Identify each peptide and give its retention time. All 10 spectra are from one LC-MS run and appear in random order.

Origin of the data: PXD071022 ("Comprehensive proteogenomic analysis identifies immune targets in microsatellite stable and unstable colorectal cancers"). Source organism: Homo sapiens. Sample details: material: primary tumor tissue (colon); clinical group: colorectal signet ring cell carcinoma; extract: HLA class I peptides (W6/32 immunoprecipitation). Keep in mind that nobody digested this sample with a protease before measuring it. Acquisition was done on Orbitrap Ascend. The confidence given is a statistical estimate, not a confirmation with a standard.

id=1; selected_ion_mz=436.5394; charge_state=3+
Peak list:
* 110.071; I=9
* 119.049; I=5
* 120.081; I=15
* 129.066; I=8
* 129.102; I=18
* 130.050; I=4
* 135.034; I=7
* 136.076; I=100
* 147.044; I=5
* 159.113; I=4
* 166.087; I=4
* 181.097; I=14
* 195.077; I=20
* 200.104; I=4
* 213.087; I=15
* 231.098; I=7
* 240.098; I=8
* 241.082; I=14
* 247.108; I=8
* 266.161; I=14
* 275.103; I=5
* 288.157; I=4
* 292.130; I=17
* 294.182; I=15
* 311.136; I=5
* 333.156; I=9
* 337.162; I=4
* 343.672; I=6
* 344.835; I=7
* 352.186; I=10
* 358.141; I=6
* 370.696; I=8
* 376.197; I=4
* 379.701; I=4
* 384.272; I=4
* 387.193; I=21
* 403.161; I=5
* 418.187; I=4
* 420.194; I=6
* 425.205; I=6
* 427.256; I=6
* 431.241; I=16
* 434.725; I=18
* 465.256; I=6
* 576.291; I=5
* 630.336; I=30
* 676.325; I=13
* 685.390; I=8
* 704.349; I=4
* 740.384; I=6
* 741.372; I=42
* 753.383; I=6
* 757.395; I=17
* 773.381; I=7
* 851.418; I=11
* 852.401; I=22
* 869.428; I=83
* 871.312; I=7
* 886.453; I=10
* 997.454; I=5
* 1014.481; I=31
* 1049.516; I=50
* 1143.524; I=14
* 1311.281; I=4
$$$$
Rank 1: EEYQQAQHKF, 99%
Identified fragments: Imm-H (110.071) | Imm-F (120.081) | Imm-Y (136.076) | y_1 (166.087) | internal QA (200.104) | a_2 (231.098) | b_2-H2O (241.082) | internal HK (266.161) | internal YQ (292.130) | y_2 (294.182) | internal AQH (337.162) | y_6++ (379.701) | y_3 (431.241) | internal AQHK (465.256) | y_5 (630.336) | y_6-NH3 (741.372) | y_7-NH3 (869.428) | y_7 (886.453) | y_8 (1049.516)
RT (min): 31.2

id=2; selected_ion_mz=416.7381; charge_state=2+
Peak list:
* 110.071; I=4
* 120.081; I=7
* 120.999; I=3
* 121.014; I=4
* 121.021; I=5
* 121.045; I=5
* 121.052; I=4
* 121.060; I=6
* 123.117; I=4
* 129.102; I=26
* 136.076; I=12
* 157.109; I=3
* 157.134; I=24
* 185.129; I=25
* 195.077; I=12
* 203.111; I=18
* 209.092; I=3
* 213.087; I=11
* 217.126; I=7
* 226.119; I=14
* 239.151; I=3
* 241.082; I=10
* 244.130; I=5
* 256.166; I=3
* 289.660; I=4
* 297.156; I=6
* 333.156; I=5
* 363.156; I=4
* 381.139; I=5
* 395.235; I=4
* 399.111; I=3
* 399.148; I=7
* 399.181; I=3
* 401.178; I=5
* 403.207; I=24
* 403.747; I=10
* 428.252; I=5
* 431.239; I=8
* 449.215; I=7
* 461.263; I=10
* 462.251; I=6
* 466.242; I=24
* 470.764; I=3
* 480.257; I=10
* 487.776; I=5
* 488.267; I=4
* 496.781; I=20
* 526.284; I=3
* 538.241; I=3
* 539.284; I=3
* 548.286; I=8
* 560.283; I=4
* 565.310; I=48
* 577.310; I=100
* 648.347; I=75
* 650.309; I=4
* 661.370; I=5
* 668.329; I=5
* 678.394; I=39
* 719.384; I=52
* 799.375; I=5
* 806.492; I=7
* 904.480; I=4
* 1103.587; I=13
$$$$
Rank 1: IAAPARSF, 95%
Identified fragments: Imm-F (120.081) | a_2 (157.134) | b_2 (185.129) | b_3 (256.166) | y_4-H2O (462.251) | y_4 (480.257) | y_5-NH3 (560.283) | y_5 (577.310) | y_6 (648.347) | y_7 (719.384)
Likely co-fragmented peptide: EEADKLVRQY (3+), giving y_3 (466.242) | y_4 (565.310) | y_5 (678.394) | y_6 (806.492)
RT (min): 44.2

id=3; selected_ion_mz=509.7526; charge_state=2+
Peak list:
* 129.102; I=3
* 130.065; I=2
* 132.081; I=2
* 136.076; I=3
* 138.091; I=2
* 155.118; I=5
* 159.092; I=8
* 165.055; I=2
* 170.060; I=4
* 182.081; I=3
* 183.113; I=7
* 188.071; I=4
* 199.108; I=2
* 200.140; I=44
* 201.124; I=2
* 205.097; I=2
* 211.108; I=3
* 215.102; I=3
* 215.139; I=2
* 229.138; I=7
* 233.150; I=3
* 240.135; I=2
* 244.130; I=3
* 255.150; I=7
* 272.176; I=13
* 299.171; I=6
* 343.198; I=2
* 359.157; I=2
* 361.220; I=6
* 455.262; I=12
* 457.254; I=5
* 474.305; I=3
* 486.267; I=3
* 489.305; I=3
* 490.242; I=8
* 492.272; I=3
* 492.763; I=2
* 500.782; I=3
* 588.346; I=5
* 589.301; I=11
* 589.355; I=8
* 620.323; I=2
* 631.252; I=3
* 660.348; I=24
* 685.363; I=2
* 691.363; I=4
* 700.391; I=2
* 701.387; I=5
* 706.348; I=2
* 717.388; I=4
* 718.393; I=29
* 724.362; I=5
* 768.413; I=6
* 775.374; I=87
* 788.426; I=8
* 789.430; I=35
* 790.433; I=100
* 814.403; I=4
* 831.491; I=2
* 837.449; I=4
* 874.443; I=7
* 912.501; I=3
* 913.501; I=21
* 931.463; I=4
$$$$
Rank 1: SGVDAVREW, 99%
Identified fragments: Imm-W (159.092) | y_1 (205.097) | b_3 (244.130) | b_4 (359.157) | y_3 (490.242) | y_5 (660.348) | b_7 (685.363) | y_6 (775.374) | b_8 (814.403) | y_7 (874.443) | y_8 (931.463)
Likely co-fragmented peptide: NLAENISRV (2+), giving b_3 (299.171) | y_3 (361.220) | y_4 (474.305) | y_5 (588.346) | y_6 (717.388) | y_7 (788.426)
RT (min): 61.2

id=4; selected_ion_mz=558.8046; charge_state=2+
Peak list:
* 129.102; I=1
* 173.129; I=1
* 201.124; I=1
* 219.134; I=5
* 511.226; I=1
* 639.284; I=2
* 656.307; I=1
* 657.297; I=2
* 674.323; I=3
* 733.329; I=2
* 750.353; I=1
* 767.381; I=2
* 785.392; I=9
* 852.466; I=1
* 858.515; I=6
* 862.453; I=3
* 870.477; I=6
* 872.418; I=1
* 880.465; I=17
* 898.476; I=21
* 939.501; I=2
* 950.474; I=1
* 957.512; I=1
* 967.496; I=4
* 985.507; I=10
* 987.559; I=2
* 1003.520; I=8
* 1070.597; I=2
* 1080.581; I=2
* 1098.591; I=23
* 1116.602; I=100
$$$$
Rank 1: EENRQKLSL, 99%
Identified fragments: y_2-H2O (201.124) | y_2 (219.134) | b_4-H2O (511.226) | b_5-H2O (639.284) | b_5 (657.297) | b_6-H2O (767.381) | b_6 (785.392) | y_7 (858.515) | a_7 (870.477) | b_7-H2O (880.465) | b_7 (898.476) | a_8 (957.512) | b_8-H2O (967.496) | b_8 (985.507) | y_8 (987.559) | prec (1116.602)
RT (min): 37.1

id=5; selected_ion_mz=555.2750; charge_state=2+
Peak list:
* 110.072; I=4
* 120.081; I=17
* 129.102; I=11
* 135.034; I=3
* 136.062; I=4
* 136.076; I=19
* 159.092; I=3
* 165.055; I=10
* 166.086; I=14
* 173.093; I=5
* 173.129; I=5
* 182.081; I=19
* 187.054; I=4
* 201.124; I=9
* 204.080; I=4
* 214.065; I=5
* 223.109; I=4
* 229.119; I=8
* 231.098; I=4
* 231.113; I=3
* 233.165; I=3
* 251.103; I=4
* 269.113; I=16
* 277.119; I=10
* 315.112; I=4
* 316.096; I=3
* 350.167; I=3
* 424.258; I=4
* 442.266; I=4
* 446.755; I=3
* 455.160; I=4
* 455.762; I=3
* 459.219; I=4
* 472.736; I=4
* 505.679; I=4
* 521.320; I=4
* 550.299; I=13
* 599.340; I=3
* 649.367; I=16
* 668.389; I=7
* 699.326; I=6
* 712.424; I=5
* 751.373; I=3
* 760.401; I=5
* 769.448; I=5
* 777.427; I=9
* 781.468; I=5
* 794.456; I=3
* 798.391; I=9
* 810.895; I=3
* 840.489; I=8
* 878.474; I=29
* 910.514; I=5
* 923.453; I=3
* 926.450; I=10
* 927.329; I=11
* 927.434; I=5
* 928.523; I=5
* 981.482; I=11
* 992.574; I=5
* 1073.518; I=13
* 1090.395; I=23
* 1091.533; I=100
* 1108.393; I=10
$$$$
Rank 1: QCTQVRVEF, 99%
Identified fragments: Imm-F (120.081) | y_1 (166.086) | a_2 (204.080) | b_2-H2O (214.065) | y_2-H2O (277.119) | b_3-H2O (315.112) | b_3-NH3 (316.096) | b_6-NH3++ (350.167) | b_8++ (472.736) | y_4 (550.299) | y_5 (649.367) | b_6-NH3 (699.326) | y_6-NH3 (760.401) | y_6 (777.427) | b_7-NH3 (798.391) | y_7 (878.474) | b_8-H2O (926.450) | b_8-NH3 (927.434) | y_8 (981.482)
RT (min): 67.7

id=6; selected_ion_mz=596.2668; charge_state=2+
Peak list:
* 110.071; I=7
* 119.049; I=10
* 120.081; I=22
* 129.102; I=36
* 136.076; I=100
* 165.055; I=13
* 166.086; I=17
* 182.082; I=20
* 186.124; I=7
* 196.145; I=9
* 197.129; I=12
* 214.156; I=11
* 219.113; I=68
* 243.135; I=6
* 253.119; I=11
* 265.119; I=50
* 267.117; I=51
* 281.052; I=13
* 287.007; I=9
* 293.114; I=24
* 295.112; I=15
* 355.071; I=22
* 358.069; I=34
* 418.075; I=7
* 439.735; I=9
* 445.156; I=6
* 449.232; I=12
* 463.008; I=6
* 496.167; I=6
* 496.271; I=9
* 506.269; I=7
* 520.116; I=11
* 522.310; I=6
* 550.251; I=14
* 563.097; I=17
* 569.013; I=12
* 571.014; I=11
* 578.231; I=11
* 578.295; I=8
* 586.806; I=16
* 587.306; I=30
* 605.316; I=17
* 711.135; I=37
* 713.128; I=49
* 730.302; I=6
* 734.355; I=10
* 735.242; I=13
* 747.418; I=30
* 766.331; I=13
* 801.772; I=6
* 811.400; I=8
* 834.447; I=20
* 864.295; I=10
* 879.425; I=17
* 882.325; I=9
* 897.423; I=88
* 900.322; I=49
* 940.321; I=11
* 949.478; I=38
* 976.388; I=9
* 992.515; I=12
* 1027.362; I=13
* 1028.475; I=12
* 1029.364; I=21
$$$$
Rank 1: YMYEKESEL, 99%
Identified fragments: Imm-Y (136.076) | y_2-H2O (243.135) | a_2 (267.117) | b_2 (295.112) | internal YEKE (550.251) | y_5-H2O (587.306) | y_5 (605.316) | y_6 (734.355) | y_7 (897.423)
RT (min): 55.5

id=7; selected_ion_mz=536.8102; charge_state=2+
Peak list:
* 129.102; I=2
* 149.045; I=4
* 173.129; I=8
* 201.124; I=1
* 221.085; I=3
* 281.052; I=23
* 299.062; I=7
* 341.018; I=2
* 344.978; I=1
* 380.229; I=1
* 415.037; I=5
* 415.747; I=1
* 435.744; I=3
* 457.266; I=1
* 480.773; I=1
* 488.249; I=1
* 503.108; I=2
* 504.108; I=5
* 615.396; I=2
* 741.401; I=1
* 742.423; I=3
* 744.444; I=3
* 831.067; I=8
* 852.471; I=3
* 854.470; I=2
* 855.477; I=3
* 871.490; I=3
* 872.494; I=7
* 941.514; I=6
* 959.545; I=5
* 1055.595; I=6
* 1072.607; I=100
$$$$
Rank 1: SLQERKQAL, 99%
Identified fragments: a_2 (173.129) | b_2 (201.124) | b_7++ (435.744) | y_5 (615.396) | b_6 (742.423) | y_6 (744.444) | b_7-H2O (852.471) | y_7-NH3 (855.477) | y_7 (872.494) | b_8 (941.514) | prec (1072.607)
RT (min): 24.5

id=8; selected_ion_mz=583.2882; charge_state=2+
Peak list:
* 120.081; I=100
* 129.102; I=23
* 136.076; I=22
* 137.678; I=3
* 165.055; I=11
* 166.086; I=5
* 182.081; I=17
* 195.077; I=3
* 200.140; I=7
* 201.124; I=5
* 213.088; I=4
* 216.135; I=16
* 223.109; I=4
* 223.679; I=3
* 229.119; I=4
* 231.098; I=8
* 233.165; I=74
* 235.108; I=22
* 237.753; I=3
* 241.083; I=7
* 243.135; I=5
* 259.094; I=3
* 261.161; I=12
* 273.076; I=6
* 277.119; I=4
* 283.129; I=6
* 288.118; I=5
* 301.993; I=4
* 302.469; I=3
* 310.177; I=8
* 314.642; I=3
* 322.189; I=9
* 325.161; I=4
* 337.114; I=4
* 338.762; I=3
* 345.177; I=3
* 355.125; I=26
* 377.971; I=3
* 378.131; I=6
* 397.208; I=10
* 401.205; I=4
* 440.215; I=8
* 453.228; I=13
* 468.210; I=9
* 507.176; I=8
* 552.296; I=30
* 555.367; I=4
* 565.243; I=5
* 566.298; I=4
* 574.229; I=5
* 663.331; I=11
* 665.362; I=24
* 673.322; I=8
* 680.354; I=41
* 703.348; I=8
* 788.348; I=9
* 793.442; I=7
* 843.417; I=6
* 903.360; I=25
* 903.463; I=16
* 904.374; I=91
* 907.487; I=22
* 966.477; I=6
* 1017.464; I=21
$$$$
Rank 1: EENLQVMRF, 99%
Identified fragments: Imm-F (120.081) | y_1 (166.086) | a_2 (231.098) | b_2-H2O (241.083) | b_2 (259.094) | y_2 (322.189) | b_3-H2O (355.125) | y_3 (453.228) | b_4-H2O (468.210) | y_4 (552.296) | y_5-NH3 (663.331) | y_5 (680.354) | y_6 (793.442) | y_7 (907.487)
Likely co-fragmented peptide: ATDLVVLDRY (2+), giving y_1 (182.081) | b_3 (288.118) | b_4 (401.205) | y_4 (566.298) | y_5 (665.362)
RT (min): 82.0

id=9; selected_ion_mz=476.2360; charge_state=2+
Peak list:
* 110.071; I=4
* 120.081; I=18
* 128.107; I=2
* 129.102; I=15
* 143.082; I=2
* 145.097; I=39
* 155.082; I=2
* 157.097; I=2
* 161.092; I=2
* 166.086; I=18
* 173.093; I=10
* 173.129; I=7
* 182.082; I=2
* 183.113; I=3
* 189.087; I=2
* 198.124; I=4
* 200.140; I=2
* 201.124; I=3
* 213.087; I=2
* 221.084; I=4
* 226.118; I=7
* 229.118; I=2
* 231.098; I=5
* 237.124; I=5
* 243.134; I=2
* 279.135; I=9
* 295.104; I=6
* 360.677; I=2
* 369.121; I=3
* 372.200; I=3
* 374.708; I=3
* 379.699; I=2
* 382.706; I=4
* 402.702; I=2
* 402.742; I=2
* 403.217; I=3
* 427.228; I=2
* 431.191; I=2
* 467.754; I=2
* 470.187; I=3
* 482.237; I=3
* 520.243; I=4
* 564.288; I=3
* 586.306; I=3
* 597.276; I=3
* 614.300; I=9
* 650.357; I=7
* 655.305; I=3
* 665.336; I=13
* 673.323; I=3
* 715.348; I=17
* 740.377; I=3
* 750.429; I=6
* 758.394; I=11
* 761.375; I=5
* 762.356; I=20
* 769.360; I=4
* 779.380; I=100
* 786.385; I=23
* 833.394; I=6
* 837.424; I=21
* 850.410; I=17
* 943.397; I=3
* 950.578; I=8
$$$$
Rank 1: TANTRGNAF, 99%
Identified fragments: Imm-F (120.081) | a_2 (145.097) | b_2-H2O (155.082) | y_1 (166.086) | b_2 (173.093) | y_2 (237.124) | internal NTR (372.200) | y_5 (564.288) | y_6 (665.336) | b_7 (715.348) | a_8 (758.394) | y_7-H2O (761.375) | y_7-NH3 (762.356) | b_8-NH3 (769.360) | y_7 (779.380) | b_8 (786.385) | y_8-NH3 (833.394) | y_8 (850.410)
RT (min): 23.1

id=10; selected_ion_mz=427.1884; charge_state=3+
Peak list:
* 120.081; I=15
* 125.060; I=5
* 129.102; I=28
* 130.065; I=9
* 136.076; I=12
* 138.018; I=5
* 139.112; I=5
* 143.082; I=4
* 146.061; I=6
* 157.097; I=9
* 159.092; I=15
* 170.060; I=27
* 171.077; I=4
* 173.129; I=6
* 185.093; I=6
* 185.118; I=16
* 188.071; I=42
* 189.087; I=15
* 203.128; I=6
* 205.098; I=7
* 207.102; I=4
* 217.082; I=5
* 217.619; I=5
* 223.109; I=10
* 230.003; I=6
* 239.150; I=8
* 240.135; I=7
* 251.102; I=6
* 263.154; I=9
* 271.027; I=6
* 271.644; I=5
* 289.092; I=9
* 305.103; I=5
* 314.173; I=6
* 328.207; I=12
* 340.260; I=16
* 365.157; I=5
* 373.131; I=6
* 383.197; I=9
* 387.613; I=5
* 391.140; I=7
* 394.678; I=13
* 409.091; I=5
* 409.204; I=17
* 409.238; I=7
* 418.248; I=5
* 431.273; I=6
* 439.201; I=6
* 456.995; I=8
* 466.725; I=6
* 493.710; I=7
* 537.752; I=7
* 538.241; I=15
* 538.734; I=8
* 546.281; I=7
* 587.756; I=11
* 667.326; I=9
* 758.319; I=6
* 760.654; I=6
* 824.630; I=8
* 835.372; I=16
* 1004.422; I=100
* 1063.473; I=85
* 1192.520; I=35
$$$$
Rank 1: SEMDRRNDAW, 99%
Identified fragments: Imm-W (159.092) | a_2 (189.087) | y_1 (205.098) | b_2 (217.082) | y_6++ (409.204) | y_7++ (466.725) | b_8-H2O++ (493.710) | b_9++ (538.241) | y_9-H2O++ (587.756) | b_6-NH3 (758.319) | b_8 (1004.422) | y_8 (1063.473) | y_9 (1192.520)
RT (min): 40.0